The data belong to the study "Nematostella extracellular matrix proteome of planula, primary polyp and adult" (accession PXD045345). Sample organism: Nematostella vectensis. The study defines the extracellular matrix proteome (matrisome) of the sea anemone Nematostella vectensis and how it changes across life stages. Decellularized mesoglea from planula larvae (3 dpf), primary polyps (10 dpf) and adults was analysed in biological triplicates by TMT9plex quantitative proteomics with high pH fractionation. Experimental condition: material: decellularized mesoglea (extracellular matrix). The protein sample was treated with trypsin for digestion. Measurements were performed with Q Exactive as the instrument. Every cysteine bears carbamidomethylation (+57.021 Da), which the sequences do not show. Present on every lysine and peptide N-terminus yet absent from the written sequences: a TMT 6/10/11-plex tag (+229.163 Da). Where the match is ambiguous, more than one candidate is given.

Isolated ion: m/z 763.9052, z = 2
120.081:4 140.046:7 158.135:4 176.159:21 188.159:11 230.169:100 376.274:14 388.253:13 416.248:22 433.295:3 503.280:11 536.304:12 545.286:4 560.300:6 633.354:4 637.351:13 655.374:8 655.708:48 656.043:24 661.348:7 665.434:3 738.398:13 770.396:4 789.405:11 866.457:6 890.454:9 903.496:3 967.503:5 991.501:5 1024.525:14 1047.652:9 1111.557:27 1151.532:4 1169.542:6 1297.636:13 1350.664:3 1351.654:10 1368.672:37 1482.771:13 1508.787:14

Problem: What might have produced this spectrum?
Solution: WSGTQTTCK (almost certain)

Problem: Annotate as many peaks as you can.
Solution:
m/z 376.274: y1 +K
m/z 536.304: y2 +C
m/z 637.351: y3 +T
m/z 738.398: y4 +T
m/z 866.457: y5 +Q
m/z 967.503: y6 +T
m/z 1024.525: y7 +G
m/z 1111.557: y8 +S
m/z 416.248: b1 +W
m/z 503.280: b2 +S
m/z 560.300: b3 +G
m/z 661.348: b4 +T
m/z 789.405: b5 +Q
m/z 890.454: b6 +T
m/z 991.501: b7 +T
m/z 1151.532: b8 +C
m/z 388.253: a1
m/z 633.354: a4
m/z 230.169: cleaved tag

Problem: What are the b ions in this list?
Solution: b1, b2, b3, b4, b5, b6, b7 and b8.